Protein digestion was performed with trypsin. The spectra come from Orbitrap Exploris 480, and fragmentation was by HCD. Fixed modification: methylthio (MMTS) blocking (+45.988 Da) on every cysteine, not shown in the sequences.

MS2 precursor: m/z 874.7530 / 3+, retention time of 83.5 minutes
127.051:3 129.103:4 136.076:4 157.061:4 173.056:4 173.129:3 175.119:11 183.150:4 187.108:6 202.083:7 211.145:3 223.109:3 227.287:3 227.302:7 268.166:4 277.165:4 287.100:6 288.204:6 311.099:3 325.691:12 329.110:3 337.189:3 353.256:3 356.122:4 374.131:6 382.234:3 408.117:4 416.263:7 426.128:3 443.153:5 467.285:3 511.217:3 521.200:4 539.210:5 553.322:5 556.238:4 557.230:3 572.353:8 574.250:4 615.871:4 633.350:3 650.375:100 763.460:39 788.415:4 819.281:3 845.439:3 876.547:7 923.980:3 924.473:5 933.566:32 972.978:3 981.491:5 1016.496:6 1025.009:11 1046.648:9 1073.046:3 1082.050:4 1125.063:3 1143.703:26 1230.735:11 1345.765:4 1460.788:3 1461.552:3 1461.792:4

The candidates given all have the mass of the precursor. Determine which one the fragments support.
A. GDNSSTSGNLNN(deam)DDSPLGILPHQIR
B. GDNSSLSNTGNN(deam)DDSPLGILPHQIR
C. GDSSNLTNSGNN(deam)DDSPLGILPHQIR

The answer is B, GDNSSLSNTGNN(deam)DDSPLGILPHQIR.

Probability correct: 0.85
Next best: GDNSSLSNTGN(deam)NDDSPLGILPHQIR [0.10]
Identified fragments (best match): 175.119 (y1), 288.204 (y2), 416.263 (y3), 553.322 (y4), 277.165 (y4^2+), 650.375 (y5), 325.691 (y5^2+), 763.460 (y6), 382.234 (y6^2+), 876.547 (y7), 933.566 (y8), 467.285 (y8^2+), 1046.648 (y9), 1143.703 (y10), 572.353 (y10^2+), 1230.735 (y11), 615.871 (y11^2+), 1345.765 (y12), 1460.788 (y13), 788.415 (y14^2+), 845.439 (y15^2+), 924.473 (y17^2+), 981.491 (y18^2+), 1025.009 (y19^2+), 1125.063 (y21^2+), 173.056 (b2), 287.100 (b3), 374.131 (b4), 574.250 (b6), 633.350 (y5-NH3), 972.978 (y18-NH3^2+), 1016.496 (y19-NH3^2+), 356.122 (b4-H2O), 443.153 (b5-H2O), 556.238 (b6-H2O), 1461.552 (b15-H2O), 183.150 (internal PL-CO), 202.083 (internal NS), 211.145 (internal PL), 268.166 (internal PLG), 1461.792 (y13 iso1)